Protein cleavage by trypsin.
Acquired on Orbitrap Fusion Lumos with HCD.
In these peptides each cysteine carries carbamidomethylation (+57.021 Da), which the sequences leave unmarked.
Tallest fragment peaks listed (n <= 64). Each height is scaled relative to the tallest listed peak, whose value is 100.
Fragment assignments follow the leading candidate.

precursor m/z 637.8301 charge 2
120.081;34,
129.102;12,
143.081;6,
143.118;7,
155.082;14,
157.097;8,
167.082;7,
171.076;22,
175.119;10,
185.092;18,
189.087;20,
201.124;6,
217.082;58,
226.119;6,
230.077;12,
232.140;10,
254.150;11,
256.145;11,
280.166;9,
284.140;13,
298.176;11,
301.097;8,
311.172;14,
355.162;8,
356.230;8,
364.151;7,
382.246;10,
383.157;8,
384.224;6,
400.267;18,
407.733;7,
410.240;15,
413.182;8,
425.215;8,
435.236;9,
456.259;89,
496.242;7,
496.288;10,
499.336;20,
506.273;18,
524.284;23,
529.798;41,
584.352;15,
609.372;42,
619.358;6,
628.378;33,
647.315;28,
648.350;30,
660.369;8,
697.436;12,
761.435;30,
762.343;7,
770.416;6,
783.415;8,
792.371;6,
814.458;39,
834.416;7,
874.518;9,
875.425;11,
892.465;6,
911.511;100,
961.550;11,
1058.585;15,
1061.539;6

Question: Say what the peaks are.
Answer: 400.267 (y3), 499.336 (y4), 628.378 (y5), 814.458 (y6), 407.733 (y6^2+), 911.511 (y7), 456.259 (y7^2+), 1058.585 (y8), 529.798 (y8^2+), 217.082 (b2), 364.151 (b3), 129.102 (y1-18), 189.087 (a2), 256.145 (internal-PW-28), 284.140 (internal-PW), 413.182 (internal-PWE), 120.081 (F immonium)

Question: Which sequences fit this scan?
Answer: SEFPWEVPRK
Confidence: very high
Competing matches: none